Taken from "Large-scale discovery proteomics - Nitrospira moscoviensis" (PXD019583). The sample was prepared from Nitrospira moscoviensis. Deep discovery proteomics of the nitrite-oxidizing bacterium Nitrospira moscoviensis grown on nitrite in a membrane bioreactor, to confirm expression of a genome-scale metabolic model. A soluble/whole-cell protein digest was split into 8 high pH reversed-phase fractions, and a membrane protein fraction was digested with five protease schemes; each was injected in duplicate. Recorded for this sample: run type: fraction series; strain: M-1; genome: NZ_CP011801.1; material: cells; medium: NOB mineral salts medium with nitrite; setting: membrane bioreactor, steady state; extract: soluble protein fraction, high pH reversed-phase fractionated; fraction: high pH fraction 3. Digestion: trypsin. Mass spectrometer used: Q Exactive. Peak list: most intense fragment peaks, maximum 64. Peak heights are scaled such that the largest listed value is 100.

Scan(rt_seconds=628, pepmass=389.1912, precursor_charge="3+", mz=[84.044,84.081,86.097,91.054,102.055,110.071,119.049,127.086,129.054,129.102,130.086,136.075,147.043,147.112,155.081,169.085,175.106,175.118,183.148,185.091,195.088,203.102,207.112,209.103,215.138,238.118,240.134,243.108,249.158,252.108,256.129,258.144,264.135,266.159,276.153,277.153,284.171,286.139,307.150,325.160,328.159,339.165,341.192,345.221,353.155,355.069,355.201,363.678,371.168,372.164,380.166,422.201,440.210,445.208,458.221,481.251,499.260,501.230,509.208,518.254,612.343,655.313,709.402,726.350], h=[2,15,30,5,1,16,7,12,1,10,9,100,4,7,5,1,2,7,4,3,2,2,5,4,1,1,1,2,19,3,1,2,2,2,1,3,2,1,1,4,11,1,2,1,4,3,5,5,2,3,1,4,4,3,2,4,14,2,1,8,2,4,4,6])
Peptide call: YLYAHNQEK
Estimated confidence: almost certain
Formula: C53H76N14O16 | Theoretical neutral mass: 1164.5564 Da | Precursor mass error: -3.9 ppm | Matched intensity: 69% | Measured neutral mass: 1164.552 Da
Assignments:
136.075  Imm-Y
86.097  Imm-L/I
249.158  a2
110.071  Imm-H
84.081  Imm-K-NH3
328.159  y5(2+)
129.102  y1-H2O
130.086  y1-NH3
518.254  y4
147.112  y1
726.350  y6
363.678  y6(2+)
655.313  y5
440.210  b3
209.103  internal-AH
422.201  b3-H2O
277.153  b2
445.208  y7(2+)
372.164  internal-YAH
252.108  internal-HN
243.108  internal-NQ
84.044  Imm-E-H2O
258.144  y2-H2O
501.230  y4-NH3
380.166  internal-HNQ
102.055  Imm-E
509.208  internal-HNQE
276.153  y2
Probably co-isolated: GPTTTPIGTGHK [z=3] - b2 155.081, b3 256.129, y2 284.171, y3 341.192, b5 458.221, y5 499.260, y6 612.343